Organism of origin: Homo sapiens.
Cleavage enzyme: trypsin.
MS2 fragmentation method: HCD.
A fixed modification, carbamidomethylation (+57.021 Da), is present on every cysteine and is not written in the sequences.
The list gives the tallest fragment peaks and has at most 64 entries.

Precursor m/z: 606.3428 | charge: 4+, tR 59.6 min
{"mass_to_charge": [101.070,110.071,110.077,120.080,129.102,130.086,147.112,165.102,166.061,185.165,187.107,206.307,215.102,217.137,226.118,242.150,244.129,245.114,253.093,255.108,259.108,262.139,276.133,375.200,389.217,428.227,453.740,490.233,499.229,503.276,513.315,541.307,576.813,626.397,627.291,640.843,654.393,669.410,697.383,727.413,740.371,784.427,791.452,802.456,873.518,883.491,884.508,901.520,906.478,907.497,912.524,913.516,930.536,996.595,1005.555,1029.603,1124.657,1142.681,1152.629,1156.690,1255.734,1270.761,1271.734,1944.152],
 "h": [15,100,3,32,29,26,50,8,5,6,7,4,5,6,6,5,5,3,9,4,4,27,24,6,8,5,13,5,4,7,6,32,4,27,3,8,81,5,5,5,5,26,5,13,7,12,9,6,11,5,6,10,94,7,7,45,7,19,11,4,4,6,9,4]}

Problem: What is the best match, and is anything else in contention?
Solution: DRVGLIHDVFQLVGAGRLTLDK - 99%

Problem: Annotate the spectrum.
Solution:
110.07 → immonium H
930.54 → y9
654.39 → b6
147.11 → y1
1029.60 → y10
120.08 → immonium F
541.31 → b5
129.10 → y1-H2O
262.14 → y2
626.40 → a6
130.09 → y1-NH3
276.13 → int FQ
1142.68 → y11
101.07 → immonium Q
453.74 → b8 2+
906.48 → b8
1152.63 → b10
913.52 → y9-NH3
253.09 → int HD
389.22 → int FQL
640.84 → b11 2+
1124.66 → y11-H2O
1005.56 → b9
187.11 → int DV-CO
503.28 → b9 2+
873.52 → y8
912.52 → y9-H2O
1270.76 → y12
513.32 → a5
375.20 → int VFQ
791.45 → b7
242.15 → int QL
244.13 → y2-H2O
428.23 → b4
697.38 → b12 2+
215.10 → int DV
576.81 → b10 2+
255.11 → b2-NH3
499.23 → int HDVF
245.11 → y2-NH3

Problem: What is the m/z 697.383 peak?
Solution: At m/z 697.383: b12 2+, corresponding to the first 12 residues (DRVGLIHDVFQL), charge 2+.

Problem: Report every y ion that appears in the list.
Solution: y1, y2, y8, y9, y10, y11 and y12.

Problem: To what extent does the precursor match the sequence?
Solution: The error is -2.9 ppm, given a calculated m/z of 606.3446.

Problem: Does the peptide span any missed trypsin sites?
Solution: 2 in total, after R2 and R17.